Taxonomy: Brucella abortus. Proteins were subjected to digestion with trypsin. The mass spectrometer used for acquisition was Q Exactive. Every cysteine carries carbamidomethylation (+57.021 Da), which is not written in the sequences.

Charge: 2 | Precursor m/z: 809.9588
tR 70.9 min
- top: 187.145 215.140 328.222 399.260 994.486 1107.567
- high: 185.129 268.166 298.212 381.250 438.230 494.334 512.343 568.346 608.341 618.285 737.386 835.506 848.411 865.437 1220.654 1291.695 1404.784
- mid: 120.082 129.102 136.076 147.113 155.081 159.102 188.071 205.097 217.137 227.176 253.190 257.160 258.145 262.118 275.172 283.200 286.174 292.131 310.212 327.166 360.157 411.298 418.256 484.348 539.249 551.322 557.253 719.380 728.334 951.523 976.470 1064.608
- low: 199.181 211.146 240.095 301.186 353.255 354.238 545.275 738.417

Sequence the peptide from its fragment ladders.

Precursor m/z 809.9588, charge 2+, neutral mass 1617.903 Da.

y fragments, read from the C-terminus, starting with one water and one proton (19.018):
y1 147.113: +128.095 = K
y2 275.172: +128.059 = Q
y3 438.230: +163.058 = Y
y4 551.322: +113.092 = L/I
y5 608.341: +57.019 = G
y6 737.386: +129.045 = E
y7 865.437: +128.051 = Q
y8 994.486: +129.049 = E
y9 1107.567: +113.081 = L/I
y10 1220.654: +113.087 = L/I
y11 1291.695: +71.041 = A
y12 1404.784: +113.089 = L/I
Final y -> MH+: 214.13 = a gap that fits L/I + T (order open)

Starting from a proton (1.007), the b series reads from the N-terminus:
b2 215.140: +214.133 = a gap that fits L/I + T (order open)
b3 328.222: +113.082 = L/I
b4 399.260: +71.038 = A
b5 512.343: +113.083 = L/I

Result: [214.133 Da]LALLEQEGLYQK, incomplete where a mass is shown. L = Leu or Ile.

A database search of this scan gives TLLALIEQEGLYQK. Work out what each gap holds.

214.133 Da is TL, whose residues add up to 214.132.
The peptide's calculated mass is 1617.898 Da.

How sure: 99%
Marked peaks: y1-H2O = 129.102 | immonium Y = 136.076 | y1 = 147.113 | int. LA = 185.129 | a2 = 187.145 | int. LL-CO = 199.181 | b2 = 215.140 | int. LL = 227.176 | y2-H2O = 257.160 | y2-NH3 = 258.145 | y2 = 275.172 | int. YQ = 292.131 | int. LLA = 298.212 | b3-H2O = 310.212 | b3 = 328.222 | b4-H2O = 381.250 | b4 = 399.260 | int. LLAL = 411.298 | y3 = 438.230 | a5 = 484.348 | b5-H2O = 494.334 | b5 = 512.343 | y9-H2O++ = 545.275 | y4 = 551.322 | y5 = 608.341 | y6-H2O = 719.380 | y6 = 737.386 | y7-NH3 = 848.411 | y7 = 865.437 | y8-H2O = 976.470 | y8 = 994.486 | y9 = 1107.567 | y10 = 1220.654 | y11 = 1291.695 | y12 = 1404.784